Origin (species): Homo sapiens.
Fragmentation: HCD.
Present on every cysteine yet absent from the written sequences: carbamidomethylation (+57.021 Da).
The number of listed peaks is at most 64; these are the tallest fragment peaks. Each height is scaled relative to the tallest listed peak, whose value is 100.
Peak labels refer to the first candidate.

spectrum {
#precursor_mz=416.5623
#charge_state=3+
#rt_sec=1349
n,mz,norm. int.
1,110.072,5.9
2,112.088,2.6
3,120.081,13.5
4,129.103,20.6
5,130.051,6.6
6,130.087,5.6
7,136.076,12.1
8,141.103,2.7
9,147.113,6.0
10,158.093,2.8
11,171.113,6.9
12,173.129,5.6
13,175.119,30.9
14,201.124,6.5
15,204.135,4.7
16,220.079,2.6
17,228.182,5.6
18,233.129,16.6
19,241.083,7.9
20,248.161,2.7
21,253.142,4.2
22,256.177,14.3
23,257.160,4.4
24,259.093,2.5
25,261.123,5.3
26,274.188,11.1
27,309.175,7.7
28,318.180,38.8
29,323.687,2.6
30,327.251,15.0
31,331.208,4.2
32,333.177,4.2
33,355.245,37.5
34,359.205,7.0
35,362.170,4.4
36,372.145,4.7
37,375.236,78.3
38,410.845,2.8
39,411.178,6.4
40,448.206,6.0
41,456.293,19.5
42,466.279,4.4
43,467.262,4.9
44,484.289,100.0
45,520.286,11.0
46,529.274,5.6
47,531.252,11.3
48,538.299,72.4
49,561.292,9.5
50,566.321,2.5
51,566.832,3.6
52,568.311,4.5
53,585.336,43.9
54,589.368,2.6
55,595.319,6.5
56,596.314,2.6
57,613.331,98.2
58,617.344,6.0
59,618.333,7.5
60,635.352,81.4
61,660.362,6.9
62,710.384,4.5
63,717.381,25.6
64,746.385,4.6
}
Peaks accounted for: imm R-NH3 = 112.088, imm Y = 136.076, y1-NH3 = 158.093, int TV-CO = 173.129, y1 = 175.119, int TV = 201.124, a2 = 228.182, int PY-CO = 233.129, int EE-H2O = 241.083, b2 = 256.177, y2-NH3 = 257.160, int EE = 259.093, int PY = 261.123, y2 = 274.188, y5-H2O++ = 309.175, y5++ = 318.180, a3 = 327.251, b3 = 355.245, int PYT = 362.170, y3 = 375.236, a4 = 456.293, b4-H2O = 466.279, b4-NH3 = 467.262, b4 = 484.289, y4-H2O = 520.286, y4 = 538.299, a5 = 585.336, b5-H2O = 595.319, b5 = 613.331, y5-H2O = 617.344, y5 = 635.352, b6 = 710.384, y6-H2O = 746.385
Peptide candidates:
  RVVEEPYTVR 99%
Elemental formula: C55H90N16O17
Calculated mass: 1246.6670 Da
Share of listed intensity explained: 79%
Bond coverage: 8 of 9
Species: Homo sapiens